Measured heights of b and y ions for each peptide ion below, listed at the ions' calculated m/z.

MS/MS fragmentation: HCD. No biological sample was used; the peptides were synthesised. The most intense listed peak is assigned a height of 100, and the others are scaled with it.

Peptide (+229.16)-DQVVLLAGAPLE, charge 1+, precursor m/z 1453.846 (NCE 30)
345.1971	3	b1
358.1973	5	y3
473.2557	4	b2
557.2930	1	y6
572.3242	15	b3
670.3770	1	y7
671.3926	31	b4
783.4611	2	y8
784.4766	44	b5
897.5607	60	b6
968.5978	54	b7
1025.6193	42	b8
1096.6564	100	b9
1193.7091	1	b10
1306.7932	6	b11

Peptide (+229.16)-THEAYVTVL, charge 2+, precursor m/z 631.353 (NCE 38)
132.1019	2	y1
231.1703	6	y2
331.2179	2	b1
334.6819	100	b4^2
416.2136	45	b5^2
465.7478	5	b6^2
466.2478	3	y8^2
468.2768	12	b2
516.2716	3	b7^2
597.3194	17	b3
668.3565	48	b4
831.4199	28	b5
930.4882	6	b6
931.4883	2	y8
1031.5359	3	b7

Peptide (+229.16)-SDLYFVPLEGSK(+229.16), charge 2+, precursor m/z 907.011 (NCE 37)
317.2022	8	b1
376.2757	15	y1
430.2580	1	y6^2
432.2292	71	b2
463.3078	9	y2
520.3292	33	y3
545.3132	38	b3
649.3718	15	y4
708.3766	59	b4
762.4559	6	y5
855.4450	69	b5
859.5087	100	y6
954.5134	37	b6
958.5771	14	y7
1051.5662	1	b7
1105.6455	9	y8
1164.6503	2	b8
1268.7089	5	y9
1293.6929	2	b9
1381.7928	3	y10

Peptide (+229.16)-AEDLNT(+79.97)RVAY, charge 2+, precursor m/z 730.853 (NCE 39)
182.0812	9	y1
253.1183	8	y2
301.2073	19	b1
430.2499	17	b2
508.2878	18	y4
545.2769	100	b3
658.3609	28	b4
772.4039	23	b5
1208.5874	17	b8

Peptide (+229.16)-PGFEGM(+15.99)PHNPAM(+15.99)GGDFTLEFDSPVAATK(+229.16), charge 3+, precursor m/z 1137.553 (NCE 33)
376.2757	53	y1
477.3234	48	y2
531.3129	6	b3
548.3605	53	y3
549.7656	23	b8^2
606.7871	75	b9^2
619.3976	56	y4
655.3135	7	b10^2
660.3555	20	b4
690.8320	30	b11^2
717.3769	14	b5
718.4661	12	y5
764.3497	20	b12^2
815.5188	100	y6
821.3712	9	b14^2
864.4123	48	b6
878.8846	21	b15^2
902.5508	90	y7
952.4189	6	b16^2
1002.9427	10	b17^2
1017.5778	50	y8
1059.4847	15	b18^2
1098.5239	22	b8
1100.0457	13	y19^2
1124.0060	15	b19^2
1164.6462	49	y9
1212.5669	29	b9
1255.0537	12	b21^2
1293.6888	41	y10
1298.5697	8	b22^2
1406.7728	17	y11
1507.8206	7	y12

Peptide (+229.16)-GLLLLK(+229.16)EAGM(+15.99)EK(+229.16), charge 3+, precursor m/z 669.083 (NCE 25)
287.1917	10	b1
376.2757	35	y1
400.2757	20	b2
505.3183	10	y2
513.3598	20	b3
548.8965	45	b6^2
613.4178	100	b7^2
626.4438	20	b4
633.8600	25	y7^2
648.9364	90	b8^2
652.3537	5	y3
677.4471	15	b9^2
690.4020	30	y8^2
709.3752	35	y4
739.5280	15	b5
746.9441	25	y9^2
750.9648	20	b10^2
780.4123	25	y5
803.4861	30	y10^2
815.4861	30	b11^2
860.0281	10	y11^2
909.4549	15	y6

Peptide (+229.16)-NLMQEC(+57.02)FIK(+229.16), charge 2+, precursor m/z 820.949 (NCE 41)
344.2131	100	b1
376.2757	54	y1
457.2972	60	b2
489.3598	20	y2
588.3377	38	b3
636.4282	11	y3
716.3962	23	b4
796.4589	12	y4
845.4388	19	b5
925.5015	6	y5
1005.4695	13	b6
1053.5601	4	y6
1152.5380	5	b7
1184.6005	3	y7
1265.6219	2	b8
1297.6846	1	y8

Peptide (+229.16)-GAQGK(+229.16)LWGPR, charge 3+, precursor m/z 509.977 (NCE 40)
175.1190	50	y1
272.1717	18	y2
287.1917	16	b1
329.1932	27	y3
358.2288	21	b2
450.7870	100	b5^2
486.2874	18	b3
507.3290	81	b6^2
515.2725	25	y4
521.8216	11	y7^2
543.3088	11	b4
585.8509	13	y8^2
600.3687	33	b7^2
621.3694	13	y9^2
628.3566	18	y5
628.8794	42	b8^2
677.4058	31	b9^2
900.5667	2	b5
1042.6359	12	y7
1170.6945	2	y8

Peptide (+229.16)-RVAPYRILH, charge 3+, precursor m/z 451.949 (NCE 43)
156.0768	100	y1
193.6393	19	b1^2
269.1608	5	y2
278.6920	8	b3^2
327.2184	8	b4^2
382.2449	1	y3
386.2713	4	b1
408.7501	8	b5^2
486.8007	5	b6^2
538.3460	2	y4
556.3768	2	b3
701.4093	4	y5
798.4621	11	y6
816.4929	11	b5
869.4992	4	y7
968.5676	2	y8

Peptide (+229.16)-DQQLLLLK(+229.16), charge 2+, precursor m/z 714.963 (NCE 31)
345.1971	72	b1
376.2757	100	y1
473.2557	38	b2
489.3598	72	y2
601.3143	64	b3
602.4438	71	y3
714.3984	80	b4
827.4824	97	b5
828.6120	31	y5
940.5665	81	b6
956.6706	20	y6
1053.6505	50	b7
1084.7291	27	y7

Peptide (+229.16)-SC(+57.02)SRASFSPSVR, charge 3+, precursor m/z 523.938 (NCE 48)
175.1190	100	y1
229.6397	6	y4^2
274.1874	8	y2
317.2022	15	b1
346.6899	3	y6^2
360.6866	14	b4^2
361.2194	8	y3
425.7245	7	y8^2
439.7212	8	b6^2
458.2722	27	y4
477.2329	17	b2
513.2554	6	b7^2
545.3042	23	y5
556.7714	21	b8^2
564.2649	11	b3
605.2979	4	b9^2
648.8138	4	b10^2
692.3726	14	y6
698.3480	5	b11^2
779.4046	14	y7
850.4418	14	y8

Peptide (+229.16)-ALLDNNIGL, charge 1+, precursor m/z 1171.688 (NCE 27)
301.2073	17	b1
414.2914	32	b2
527.3754	37	b3
642.4024	96	b4
756.4453	25	b5
758.4043	2	y7
870.4882	74	b6
871.4883	8	y8
983.5723	100	b7
1040.5938	27	b8

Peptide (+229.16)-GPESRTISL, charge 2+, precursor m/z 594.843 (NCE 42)
132.1019	24	y1
219.1339	60	y2
287.1917	60	b1
332.2180	2	y3
378.7137	65	b5^2
384.2444	6	b2
429.2375	28	b6^2
433.2657	1	y4
451.7507	1	y8^2
485.7796	16	b7^2
513.2870	100	b3
529.2956	32	b8^2
589.3668	4	y5
600.3190	28	b4
676.3988	47	y6
756.4202	1	b5
805.4414	3	y7
857.4678	2	b6
902.4942	18	y8
970.5519	1	b7

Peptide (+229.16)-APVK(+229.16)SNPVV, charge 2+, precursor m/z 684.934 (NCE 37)
217.1547	2	y2
301.2073	60	b1
314.2074	11	y3
398.2601	3	b2
427.7968	9	b4^2
471.3128	11	b5^2
497.3285	6	b3
528.3343	100	b6^2
534.8344	4	y8^2
576.8607	32	b7^2
626.3949	42	b8^2
854.5864	3	b4
872.5403	6	y6
941.6184	3	b5
1055.6614	9	b6
1068.6615	27	y8